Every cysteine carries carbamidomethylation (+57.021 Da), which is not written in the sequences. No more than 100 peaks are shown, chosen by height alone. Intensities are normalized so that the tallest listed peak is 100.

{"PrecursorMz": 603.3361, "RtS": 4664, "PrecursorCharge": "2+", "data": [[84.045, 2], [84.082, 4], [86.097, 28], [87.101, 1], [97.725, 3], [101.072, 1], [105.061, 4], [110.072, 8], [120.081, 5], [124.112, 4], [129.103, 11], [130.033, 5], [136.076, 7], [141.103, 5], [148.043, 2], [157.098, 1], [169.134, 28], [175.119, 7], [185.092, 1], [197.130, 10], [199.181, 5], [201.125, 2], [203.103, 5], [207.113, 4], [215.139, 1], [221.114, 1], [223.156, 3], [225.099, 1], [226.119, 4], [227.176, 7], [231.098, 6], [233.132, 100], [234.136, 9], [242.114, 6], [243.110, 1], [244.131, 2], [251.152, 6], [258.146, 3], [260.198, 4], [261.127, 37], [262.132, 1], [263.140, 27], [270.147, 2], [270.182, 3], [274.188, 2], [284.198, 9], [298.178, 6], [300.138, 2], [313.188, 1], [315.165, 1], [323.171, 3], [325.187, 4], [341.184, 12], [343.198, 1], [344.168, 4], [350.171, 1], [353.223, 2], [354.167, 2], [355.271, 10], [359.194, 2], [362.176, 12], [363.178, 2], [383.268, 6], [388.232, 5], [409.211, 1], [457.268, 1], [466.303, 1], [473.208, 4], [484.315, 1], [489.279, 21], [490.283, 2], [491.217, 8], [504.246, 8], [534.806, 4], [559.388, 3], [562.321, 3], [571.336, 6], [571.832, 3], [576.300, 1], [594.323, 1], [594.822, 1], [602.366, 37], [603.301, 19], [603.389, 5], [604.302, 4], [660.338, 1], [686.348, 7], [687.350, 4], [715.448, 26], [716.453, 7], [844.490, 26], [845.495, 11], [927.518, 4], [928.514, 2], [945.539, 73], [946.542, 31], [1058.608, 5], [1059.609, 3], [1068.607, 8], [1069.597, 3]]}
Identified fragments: y1 (175.119), y2 (274.188), y3 (388.232), y4 (489.279), y6 (715.448), y7 (844.490), y8 (945.539), b2 (261.127), b3 (362.176), b4 (491.217), b2-CH4SO (197.130), b3-CH4SO (298.178), b3-H2O (344.168), b4-H2O (473.208), a2 (233.132), p-CH4SO++ (571.336), p-H2O++ (594.323), p-NH3++ (594.822), internal II-CO (199.181), internal TE-CO (203.103), internal IT (215.139), internal II (227.176), internal TE (231.098), internal TNV (315.165), internal ITEI (457.268), imm(E-H2O) (84.045), imm(L/I) (86.097), imm(L/I) iso1 (87.101), a2 iso1 (234.136), b2 iso1 (262.132), b3 iso1 (363.178), y4 iso1 (490.283), p-CH4SO++ iso1 (571.832), y6 iso1 (716.453), y7 iso1 (845.495), y8 iso1 (946.542)
Proposed sequence: M[Oxidation]ITEIITNVR (confidence 0.99)
Molecular formula: C51H92N14O17S; Monoisotopic mass: 1204.6486 Da; Backbone bonds with an ion: 7 of 9; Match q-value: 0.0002; Protein's organism: Nematostella vectensis

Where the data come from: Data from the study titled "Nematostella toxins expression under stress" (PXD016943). Sample species: Nematostella vectensis. Sample details: material: whole polyps (3 females pooled); strain: North Carolina population; treatment: control (20 °C, normal conditions). Cleavage enzyme: trypsin. Instrument: Q Exactive (fragmentation by HCD).